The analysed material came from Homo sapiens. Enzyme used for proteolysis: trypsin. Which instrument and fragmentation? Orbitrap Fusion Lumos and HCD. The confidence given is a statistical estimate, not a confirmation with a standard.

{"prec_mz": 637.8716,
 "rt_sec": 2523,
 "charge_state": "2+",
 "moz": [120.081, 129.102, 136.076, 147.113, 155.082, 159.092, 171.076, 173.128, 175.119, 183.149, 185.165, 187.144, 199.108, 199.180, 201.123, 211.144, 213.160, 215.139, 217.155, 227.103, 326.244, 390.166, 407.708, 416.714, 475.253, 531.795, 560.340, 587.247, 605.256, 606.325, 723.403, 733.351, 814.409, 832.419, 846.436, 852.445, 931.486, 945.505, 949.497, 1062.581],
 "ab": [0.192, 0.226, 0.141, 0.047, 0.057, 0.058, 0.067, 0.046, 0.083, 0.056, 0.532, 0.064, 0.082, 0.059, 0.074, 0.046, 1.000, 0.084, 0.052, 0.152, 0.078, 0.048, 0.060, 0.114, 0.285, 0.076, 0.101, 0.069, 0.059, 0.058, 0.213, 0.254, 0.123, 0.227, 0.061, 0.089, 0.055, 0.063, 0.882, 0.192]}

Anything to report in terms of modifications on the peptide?
No, none.

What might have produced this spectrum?
1. VLLPEYGGTKVV: 0.99

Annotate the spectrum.
- 136.08: immonium Y
- 183.15: int. LP-28
- 185.17: a2
- 199.11: int. PE-28
- 211.14: int. LP
- 213.16: b2
- 217.16: y2
- 227.10: int. PE
- 326.24: b3
- 390.17: int. PEY
- 475.25: y9^2
- 531.80: y10^2
- 560.34: y6
- 605.26: int. PEYGGT
- 723.40: y7
- 852.45: y8
- 931.49: y9-18
- 949.50: y9
- 1062.58: y10

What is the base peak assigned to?
Assignment for m/z 213.160: b2, i.e. the first 2 residues (VL), charge 1+.